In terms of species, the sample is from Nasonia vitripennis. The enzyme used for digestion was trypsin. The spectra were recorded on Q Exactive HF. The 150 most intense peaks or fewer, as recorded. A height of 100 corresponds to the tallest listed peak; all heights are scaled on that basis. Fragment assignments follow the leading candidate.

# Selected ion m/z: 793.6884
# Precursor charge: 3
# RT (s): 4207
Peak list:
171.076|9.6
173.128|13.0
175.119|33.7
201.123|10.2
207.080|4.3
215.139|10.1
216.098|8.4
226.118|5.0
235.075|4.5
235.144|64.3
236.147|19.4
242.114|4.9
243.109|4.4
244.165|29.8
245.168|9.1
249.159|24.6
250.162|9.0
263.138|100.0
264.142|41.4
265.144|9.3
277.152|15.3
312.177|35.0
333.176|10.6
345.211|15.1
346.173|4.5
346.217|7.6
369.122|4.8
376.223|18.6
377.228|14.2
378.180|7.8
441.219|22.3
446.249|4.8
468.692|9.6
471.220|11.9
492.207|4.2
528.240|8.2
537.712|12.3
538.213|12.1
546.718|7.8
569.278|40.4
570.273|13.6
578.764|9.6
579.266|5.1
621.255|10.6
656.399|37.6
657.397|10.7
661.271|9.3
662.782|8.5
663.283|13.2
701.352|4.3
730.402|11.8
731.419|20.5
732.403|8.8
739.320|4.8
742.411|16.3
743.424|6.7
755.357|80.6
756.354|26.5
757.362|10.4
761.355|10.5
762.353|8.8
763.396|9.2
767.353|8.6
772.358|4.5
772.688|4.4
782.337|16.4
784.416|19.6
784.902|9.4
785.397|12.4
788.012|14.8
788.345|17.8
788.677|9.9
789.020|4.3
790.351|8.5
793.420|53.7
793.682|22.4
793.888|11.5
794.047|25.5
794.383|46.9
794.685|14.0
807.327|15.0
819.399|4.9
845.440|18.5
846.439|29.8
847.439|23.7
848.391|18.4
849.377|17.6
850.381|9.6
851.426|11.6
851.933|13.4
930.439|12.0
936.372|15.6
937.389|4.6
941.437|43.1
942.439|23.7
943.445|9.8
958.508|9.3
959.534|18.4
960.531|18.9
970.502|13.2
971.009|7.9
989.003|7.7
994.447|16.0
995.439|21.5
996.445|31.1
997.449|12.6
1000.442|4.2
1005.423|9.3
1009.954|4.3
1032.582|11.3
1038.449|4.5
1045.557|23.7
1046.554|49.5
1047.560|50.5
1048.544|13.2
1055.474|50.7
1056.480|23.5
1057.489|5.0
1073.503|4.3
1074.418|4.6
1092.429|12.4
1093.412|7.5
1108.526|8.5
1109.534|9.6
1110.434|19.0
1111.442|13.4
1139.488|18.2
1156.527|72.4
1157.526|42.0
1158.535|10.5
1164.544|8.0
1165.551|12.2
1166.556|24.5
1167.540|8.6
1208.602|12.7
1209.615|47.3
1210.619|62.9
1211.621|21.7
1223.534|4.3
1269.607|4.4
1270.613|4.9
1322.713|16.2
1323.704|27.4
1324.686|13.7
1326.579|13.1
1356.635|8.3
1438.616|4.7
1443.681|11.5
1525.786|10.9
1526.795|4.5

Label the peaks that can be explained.
ion	m/z
y5	755.357
y8	1156.527
y7	1055.474
y6	941.437
y8 13C	1157.526
y4	569.278
y2	312.177
y1	175.119
y5 13C	756.354
y6 13C	942.439
y7 13C	1056.480
prec+++	793.682
y3	441.219
b9	1110.434
y8-NH3	1139.488
prec-NH3+++ 13C	788.345
b7	936.372
b6	807.327
prec-NH3+++	788.012
b9 13C	1111.442
b11++ 13C	663.283
b9-H2O	1092.429
y6++	471.220
y11	1443.681
b5	621.255
y8 13C2	1158.535
y5 13C2	757.362
prec-NH3+++ 13C2	788.677
y6 13C2	943.445
b2-CH4SO	171.076
b7++	468.692
y8++	578.764
b11++	662.782
y10	1356.635
y7++	528.240
y5++	378.180
b9-H2O++	546.718
b9-NH3	1093.412
y8++ 13C	579.266
y7 13C2	1057.489
y9 13C	1270.613
b12	1438.616
b2	235.075
y7-NH3	1038.449
y9	1269.607
a2	207.080
b10	1223.534
b4	492.207
y15-NH3++	1000.442

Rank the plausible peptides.
- M(+15.99)SKEEWESSITNWWQEHR	99%

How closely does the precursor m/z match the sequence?
The mass error is +2.0 ppm, as the calculated m/z is 793.6868.

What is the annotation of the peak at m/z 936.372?
At m/z 936.372: b7, corresponding to the first 7 residues (MSKEEWE), charge 1+.

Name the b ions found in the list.
b2, b4, b5, b6, b7, b9, b10, b11 and b12.

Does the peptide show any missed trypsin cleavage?
1 missed: after K3.